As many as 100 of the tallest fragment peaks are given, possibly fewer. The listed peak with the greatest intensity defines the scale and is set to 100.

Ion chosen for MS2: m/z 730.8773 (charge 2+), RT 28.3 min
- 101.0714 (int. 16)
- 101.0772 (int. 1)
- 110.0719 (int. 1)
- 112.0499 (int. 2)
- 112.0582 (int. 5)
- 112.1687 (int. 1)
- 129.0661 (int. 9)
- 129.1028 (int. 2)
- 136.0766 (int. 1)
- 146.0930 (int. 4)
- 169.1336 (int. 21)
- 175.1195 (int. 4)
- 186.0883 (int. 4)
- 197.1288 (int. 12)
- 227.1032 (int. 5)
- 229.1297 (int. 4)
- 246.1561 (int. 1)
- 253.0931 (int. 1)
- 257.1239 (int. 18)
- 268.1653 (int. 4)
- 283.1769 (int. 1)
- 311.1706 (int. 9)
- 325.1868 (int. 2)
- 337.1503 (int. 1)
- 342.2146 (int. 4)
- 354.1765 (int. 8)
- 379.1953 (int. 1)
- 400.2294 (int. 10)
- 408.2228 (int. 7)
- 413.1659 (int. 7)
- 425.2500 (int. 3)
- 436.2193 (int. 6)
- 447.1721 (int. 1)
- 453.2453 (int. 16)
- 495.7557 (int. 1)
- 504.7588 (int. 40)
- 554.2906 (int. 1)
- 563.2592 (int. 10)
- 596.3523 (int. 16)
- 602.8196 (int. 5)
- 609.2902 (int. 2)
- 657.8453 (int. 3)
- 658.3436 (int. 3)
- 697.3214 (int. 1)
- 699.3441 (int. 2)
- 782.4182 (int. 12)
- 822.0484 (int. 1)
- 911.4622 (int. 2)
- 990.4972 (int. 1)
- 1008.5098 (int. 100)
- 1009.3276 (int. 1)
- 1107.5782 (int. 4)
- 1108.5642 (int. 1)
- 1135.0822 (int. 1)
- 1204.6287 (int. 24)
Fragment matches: 175.1195 y1, 246.1561 y2, 400.2294 y4, 596.3523 y6, 782.4182 y8, 911.4622 y9, 1008.5098 y10, 504.7588 y10^2, 1107.5782 y11, 554.2906 y11^2, 1204.6287 y12, 602.8196 y12^2, 129.0661 b2, 257.1239 b3, 354.1765 b4, 453.2453 b5, 990.4972 y10-18, 495.7557 y10-18^2, 657.8453 y13-18^2, 337.1503 b4-17, 436.2193 b5-17, 101.0714 a2, 229.1297 a3, 425.2500 a5, 169.1336 internal-PV-28, 186.0883 internal-GQ, 197.1288 internal-PV, 227.1032 internal-PE, 325.1868 internal-QPV, 413.1659 internal-PEGE, 609.2902 internal-PVPEGE, 658.3436 y13-18^2 iso1
Interpretation: AGQPVPEGEPVPGAR
Match confidence: 99%
Error: -1.3 ppm
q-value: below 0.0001
Protein: DUF1636 domain-containing protein (Pden_2530, A1B523)
Species: Paracoccus denitrificans
Order not fixed by the main ion series: A1-G2, G8-E9, P10-V11, P12-G13

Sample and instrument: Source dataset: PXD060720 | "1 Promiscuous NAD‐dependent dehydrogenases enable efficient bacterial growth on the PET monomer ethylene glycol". The sample originates from Paracoccus denitrificans SD1. Sample details: material: cells. Proteolysis: trypsin. Which instrument and fragmentation? Orbitrap Exploris 480 and HCD.